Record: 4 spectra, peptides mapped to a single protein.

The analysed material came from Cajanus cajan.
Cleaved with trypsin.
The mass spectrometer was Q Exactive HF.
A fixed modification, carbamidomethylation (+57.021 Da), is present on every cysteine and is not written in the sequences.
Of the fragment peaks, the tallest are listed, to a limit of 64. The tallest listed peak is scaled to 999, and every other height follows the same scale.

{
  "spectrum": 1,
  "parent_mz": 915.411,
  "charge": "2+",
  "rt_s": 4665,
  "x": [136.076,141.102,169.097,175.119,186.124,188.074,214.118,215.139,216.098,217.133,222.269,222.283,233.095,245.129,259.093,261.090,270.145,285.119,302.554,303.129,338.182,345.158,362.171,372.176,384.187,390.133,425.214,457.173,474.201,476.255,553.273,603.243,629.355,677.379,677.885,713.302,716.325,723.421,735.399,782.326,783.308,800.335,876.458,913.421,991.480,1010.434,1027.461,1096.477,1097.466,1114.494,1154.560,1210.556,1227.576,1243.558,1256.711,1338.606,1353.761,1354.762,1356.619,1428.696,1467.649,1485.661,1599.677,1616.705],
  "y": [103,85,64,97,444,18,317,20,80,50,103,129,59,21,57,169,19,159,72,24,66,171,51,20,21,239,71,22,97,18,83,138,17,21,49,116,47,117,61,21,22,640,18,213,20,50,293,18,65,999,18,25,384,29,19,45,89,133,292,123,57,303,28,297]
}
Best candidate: NVMEEISNISCQSYR - firm
Annotation: 1114.49 [y9] | 800.34 [y6] | 186.12 [a2] | 1227.58 [y10] | 214.12 [b2] | 1485.66 [y12] | 1616.71 [y13] | 1027.46 [y8] | 1356.62 [y11] | 390.13 [int MEE] | 913.42 [y7] | 345.16 [b3] | 261.09 [int ME] | 603.24 [b5] | 713.30 [y5] | 136.08 [imm Y] | 474.20 [b4] | 175.12 [y1] | 553.27 [y4] | 216.10 [int QS] | 425.21 [y3] | 338.18 [y2] | 1097.47 [y9-NH3] | 233.10 [int ME-CO] | 259.09 [int EE] | 1467.65 [y12-H2O] | 1010.43 [y8-NH3] | 716.33 [b6] | 1338.61 [y11-H2O] | 1599.68 [y13-NH3] | 1210.56 [y10-NH3] | 783.31 [y6-NH3] | 457.17 [b4-NH3] | 782.33 [y6-H2O] | 372.18 [int EEI] | 1096.48 [y9-H2O]

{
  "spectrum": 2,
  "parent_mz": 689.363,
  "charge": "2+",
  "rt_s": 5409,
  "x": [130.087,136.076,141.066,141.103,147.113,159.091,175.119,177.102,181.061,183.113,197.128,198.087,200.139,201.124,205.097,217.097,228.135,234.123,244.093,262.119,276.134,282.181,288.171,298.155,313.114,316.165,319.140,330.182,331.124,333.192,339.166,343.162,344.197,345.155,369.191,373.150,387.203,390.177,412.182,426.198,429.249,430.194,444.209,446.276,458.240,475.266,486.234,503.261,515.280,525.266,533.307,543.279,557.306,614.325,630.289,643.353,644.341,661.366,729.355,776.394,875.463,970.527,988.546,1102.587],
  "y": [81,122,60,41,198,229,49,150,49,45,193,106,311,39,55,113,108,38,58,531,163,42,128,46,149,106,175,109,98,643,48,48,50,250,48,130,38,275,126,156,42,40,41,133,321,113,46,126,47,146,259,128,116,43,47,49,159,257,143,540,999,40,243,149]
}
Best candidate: AGFNIVDQSLWK - firm
Annotation: 875.46 [y7] | 333.19 [y2] | 776.39 [y6] | 262.12 [int FN] | 200.14 [int NI-CO] | 390.18 [b4] | 533.31 [y4] | 661.37 [y5] | 988.55 [y8] | 159.09 [imm W] | 147.11 [y1] | 319.14 [int GFN] | 276.13 [b3] | 644.34 [y5-NH3] | 177.10 [int GF-CO] | 1102.59 [y9] | 313.11 [int DQS-H2O] | 446.28 [y3] | 373.15 [b4-NH3] | 503.26 [b5] | 475.27 [a5] | 228.14 [int NI] | 316.17 [y2-NH3] | 331.12 [int DQS] | 130.09 [y1-NH3] | 244.09 [int DQ] | 205.10 [int GF] | 643.35 [y5-H2O] | 343.16 [int VDQ] | 369.19 [int SLW-H2O] | 486.23 [b5-NH3] | 183.11 [int SL-H2O] | 429.25 [y3-NH3] | 444.21 [int DQSL] | 430.19 [int VDQS] | 970.53 [y8-H2O] | 201.12 [int SL] | 234.12 [int FN-CO] | 387.20 [int SLW]

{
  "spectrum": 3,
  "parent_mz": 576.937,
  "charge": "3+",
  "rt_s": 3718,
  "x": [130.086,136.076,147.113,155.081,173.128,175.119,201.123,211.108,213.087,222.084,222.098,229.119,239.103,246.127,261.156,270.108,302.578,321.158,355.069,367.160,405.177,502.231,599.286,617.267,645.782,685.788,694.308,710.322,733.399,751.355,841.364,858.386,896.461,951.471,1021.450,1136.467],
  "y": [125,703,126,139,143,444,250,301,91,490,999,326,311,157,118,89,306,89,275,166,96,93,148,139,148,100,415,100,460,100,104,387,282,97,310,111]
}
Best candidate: LDIPGPDYMQSNHNK - firm
Annotation: 136.08 [imm Y] | 694.31 [y12^2+] | 858.39 [y7] | 229.12 [b2] | 1021.45 [y8] | 211.11 [b2-H2O] | 201.12 [a2] | 367.16 [int PGPD] | 599.29 [y5] | 645.78 [y11^2+] | 155.08 [int PG] | 617.27 [y10^2+] | 147.11 [y1] | 130.09 [y1-NH3] | 261.16 [y2] | 1136.47 [y9] | 841.36 [y7-NH3] | 685.79 [y12-NH3^2+] | 710.32 [y6-NH3] | 502.23 [y8-H2O^2+] | 213.09 [int PD] | 270.11 [int GPD]

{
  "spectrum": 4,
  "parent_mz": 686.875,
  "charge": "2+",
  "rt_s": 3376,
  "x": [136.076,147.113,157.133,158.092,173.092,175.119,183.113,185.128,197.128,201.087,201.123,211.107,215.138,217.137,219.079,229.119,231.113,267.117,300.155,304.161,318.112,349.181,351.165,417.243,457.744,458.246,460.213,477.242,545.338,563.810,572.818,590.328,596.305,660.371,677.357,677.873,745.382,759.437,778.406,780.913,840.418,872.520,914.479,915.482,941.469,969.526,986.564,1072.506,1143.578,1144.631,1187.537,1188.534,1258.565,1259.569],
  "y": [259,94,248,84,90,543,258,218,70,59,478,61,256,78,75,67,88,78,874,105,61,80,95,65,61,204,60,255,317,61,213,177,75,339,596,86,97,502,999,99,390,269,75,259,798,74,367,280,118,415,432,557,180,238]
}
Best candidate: EVGTNLVDKIER - firm
Annotation: 175.12 [y1] | 759.44 [y6] | 201.12 [a2] | 1144.63 [y10] | 986.56 [y8] | 660.37 [y5] | 545.34 [y4] | 872.52 [y7] | 572.82 [y10^2+] | 304.16 [y2] | 677.87 [parent-H2O^2+] | 158.09 [y1-NH3] | 596.31 [b6-H2O] | 229.12 [b2] | 417.24 [y3] | 563.81 [y10-H2O^2+] | 211.11 [b2-H2O]
Looks chimeric with: IADMYTSLQSSR, 2+, precursor 686.33. Ions: 185.13 [b2] | 300.16 [b3] | 349.18 [y3] | 477.24 [y4] | 590.33 [y5] | 677.36 [y6] | 778.41 [y7] | 941.47 [y8] | 1072.51 [y9] | 1187.54 [y10] | 1258.57 [y11]

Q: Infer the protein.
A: phosphoenolpyruvate carboxylase (KK1_025033, A0A151SE33).

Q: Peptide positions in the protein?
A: EVGTNLVDKIER (35-46), AGFNIVDQSLWK (220-231), LDIPGPDYMQSNHNK (369-383), NVMEEISNISCQSYR (818-832).

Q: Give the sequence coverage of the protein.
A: Coverage 6% (54/968 residues).